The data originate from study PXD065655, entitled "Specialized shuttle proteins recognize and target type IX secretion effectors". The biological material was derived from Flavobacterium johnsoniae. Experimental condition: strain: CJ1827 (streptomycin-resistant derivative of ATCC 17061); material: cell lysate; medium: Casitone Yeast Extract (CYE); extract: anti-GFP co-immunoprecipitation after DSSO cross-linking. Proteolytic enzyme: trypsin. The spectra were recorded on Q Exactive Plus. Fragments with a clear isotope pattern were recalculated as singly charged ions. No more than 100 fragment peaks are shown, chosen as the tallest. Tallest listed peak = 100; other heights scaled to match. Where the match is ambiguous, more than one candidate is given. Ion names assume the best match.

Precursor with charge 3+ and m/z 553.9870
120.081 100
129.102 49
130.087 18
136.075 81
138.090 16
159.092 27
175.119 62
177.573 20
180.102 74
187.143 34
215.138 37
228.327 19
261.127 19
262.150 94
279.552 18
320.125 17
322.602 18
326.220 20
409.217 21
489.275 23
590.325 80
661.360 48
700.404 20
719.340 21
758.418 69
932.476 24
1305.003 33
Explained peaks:
y1: 175.119
y2: 262.150
y4: 489.275
y5: 590.325
y6: 661.360
y7: 758.418
y9: 932.476
y13++: 700.404
b2: 261.127
internal TL-CO: 187.143
internal TL: 215.138
Putative IDs:
  IM[Oxidation]LIKLSSPATLNSR: 99%
Theoretical neutral mass: 1658.9389 Da
Mass error: +0.1 ppm
Matched intensity: 48%
Bonds covered: 8 of 14
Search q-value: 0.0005
Source protein: Trypsin (P00761)
Organism: Sus scrofa
Cleavage: one end was not made by the enzyme